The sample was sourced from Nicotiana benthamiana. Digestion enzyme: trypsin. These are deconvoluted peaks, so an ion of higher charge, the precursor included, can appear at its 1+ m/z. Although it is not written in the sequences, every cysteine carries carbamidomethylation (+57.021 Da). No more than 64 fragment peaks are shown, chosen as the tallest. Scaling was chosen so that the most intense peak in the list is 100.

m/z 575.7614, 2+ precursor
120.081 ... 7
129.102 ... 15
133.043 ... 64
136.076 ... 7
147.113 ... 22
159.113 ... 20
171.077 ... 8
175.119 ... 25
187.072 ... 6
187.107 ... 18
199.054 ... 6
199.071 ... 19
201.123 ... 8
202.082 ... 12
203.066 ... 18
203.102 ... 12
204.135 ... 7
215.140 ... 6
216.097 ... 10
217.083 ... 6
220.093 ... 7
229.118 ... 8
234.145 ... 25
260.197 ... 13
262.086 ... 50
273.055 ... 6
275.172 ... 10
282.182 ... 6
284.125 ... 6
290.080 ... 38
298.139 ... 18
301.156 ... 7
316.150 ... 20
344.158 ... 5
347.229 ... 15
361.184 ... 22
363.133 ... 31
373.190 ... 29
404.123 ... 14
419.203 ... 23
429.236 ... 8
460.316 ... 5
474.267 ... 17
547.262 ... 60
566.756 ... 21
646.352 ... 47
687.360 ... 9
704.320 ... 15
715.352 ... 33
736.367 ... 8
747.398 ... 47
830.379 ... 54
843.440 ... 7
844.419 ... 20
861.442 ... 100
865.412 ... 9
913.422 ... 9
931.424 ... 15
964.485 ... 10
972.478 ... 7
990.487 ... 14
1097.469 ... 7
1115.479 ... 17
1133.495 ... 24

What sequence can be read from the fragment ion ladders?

With m/z 575.7614 and charge 2+, the precursor has a neutral mass of 1149.508 Da.

y series, read from the C-terminus, beginning at water plus a proton (19.018):
y1 175.119: +156.101 = R
y(n) 361.184: +186.065 = a gap (could be W, or A + D, or E + G, in either order)
y(n) 474.267: +113.083 = L/I
y(n) 646.352: +172.085 = a gap (could be A + T, in either order)
y(n) 747.398: +101.046 = T
y(n) 861.442: +114.044 = N
y(n) 990.487: +129.045 = E
Final y -> MH+: 160.03 = C(+57.02)

With a proton (1.007) as the starting point, the b ladder from the N-terminus reads:
b2 290.080: +289.073 = a gap (could be C(+57.02) + E, in either order)
b3 404.123: +114.043 = N

That gives CENT[gap 172.085]L[gap 186.065]R; these steps do not settle the rest. I and L are not distinguished.

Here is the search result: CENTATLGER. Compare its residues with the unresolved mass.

172.085 = AT (calculated 172.085)
186.065 = GE (calculated 186.064)
The whole peptide comes to 1149.508 Da, against 1149.508 measured.

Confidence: 0.99
Labelled peaks:
133.04  a1
175.12  y1
187.07  int(GE)
215.14  int(TL)
216.10  int(NT)
262.09  a2
290.08  b2
344.16  y3-NH3
361.18  y3
404.12  b3
474.27  y4
566.76  parent-H2O++
646.35  y6
747.40  y7
844.42  y8-NH3
861.44  y8
972.48  y9-H2O
990.49  y9